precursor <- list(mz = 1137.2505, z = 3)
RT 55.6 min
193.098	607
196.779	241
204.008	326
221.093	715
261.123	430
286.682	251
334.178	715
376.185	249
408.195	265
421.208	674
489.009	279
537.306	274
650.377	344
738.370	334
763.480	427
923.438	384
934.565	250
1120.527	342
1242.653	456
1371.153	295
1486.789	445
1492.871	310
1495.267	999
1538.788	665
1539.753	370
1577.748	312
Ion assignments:
193.10,a2+
221.09,b2+
261.12,internal PY
334.18,b3+
376.19,internal LFD
408.20,internal PYF
421.21,b4+
537.31,y4+
650.38,y5+
763.48,y6+
1495.27,y25++
1538.79,y26++
Likeliest peptide: GYLSPYFVTDSEKMVAELENPYILLFDKK (0.60) or another sequence or form (0.40)
Neutral mass: 3408.730 Da

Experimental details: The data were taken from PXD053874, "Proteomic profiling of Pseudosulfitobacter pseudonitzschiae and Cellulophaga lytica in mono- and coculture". Species listed for the study: Cellulophaga lytica and Pseudosulfitobacter pseudonitzschiae. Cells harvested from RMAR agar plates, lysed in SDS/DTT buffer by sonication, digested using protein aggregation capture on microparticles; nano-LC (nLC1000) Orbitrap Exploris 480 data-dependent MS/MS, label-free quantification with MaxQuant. Experimental condition: material: cells from agar colonies; medium: RMAR agar (1.2% agar). Protein digestion was performed with trypsin. Mass spectrometer: Orbitrap Exploris 480. Fragmentation method: HCD.